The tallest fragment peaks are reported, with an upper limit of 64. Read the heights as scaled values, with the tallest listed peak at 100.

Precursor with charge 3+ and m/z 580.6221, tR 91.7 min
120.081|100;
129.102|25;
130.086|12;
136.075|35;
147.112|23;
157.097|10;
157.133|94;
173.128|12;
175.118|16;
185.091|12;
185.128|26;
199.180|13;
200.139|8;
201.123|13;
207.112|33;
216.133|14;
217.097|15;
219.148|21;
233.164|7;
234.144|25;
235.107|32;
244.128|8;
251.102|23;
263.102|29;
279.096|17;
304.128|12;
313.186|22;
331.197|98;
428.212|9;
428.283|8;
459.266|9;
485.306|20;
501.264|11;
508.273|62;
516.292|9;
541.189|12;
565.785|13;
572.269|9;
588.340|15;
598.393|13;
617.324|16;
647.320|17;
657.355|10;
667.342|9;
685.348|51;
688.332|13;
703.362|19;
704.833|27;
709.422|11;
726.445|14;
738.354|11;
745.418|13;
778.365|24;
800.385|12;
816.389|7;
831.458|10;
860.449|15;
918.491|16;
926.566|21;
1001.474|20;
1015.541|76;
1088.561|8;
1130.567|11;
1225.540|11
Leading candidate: ALFDYDPSKDSGLPSK, probability 0.99
Calculated mass: 1738.8414 Da; Bond coverage: 12 of 15; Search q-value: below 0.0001; Protein: DLG1 (MEDL_20733, A0A8S3RHZ5); Taxon: Mytilus edulis; Residues the ladder does not order: A1-L2, S11-L13
Annotation:
120.081,imm F
129.102,y(1)-H2O
130.086,y(1)-NH3
136.075,imm Y
147.112,y(1)
157.097,y(3)-H2O 2+
157.133,a(2)
185.091,int PS
185.128,b(2)
216.133,y(2)-H2O
234.144,y(2)
235.107,int FD-CO
244.128,int KD
251.102,int DY-CO
263.102,int FD
279.096,int DY
313.186,y(3)-H2O
331.197,y(3)
428.212,int DPSK
508.273,y(10) 2+
541.189,int FDYD
565.785,y(11) 2+
572.269,int PSKDSG
588.340,y(6)
647.320,y(12) 2+
685.348,y(7)-H2O
703.362,y(7)
704.833,y(13) 2+
778.365,y(14) 2+
831.458,y(8)
918.491,y(9)
1015.541,y(10)
1130.567,y(11)

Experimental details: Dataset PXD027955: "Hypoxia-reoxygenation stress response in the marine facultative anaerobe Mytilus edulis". The sample under study is from Mytilus edulis. Peptides were produced with trypsin as the protease. Tandem mass spectra were obtained on Q Exactive.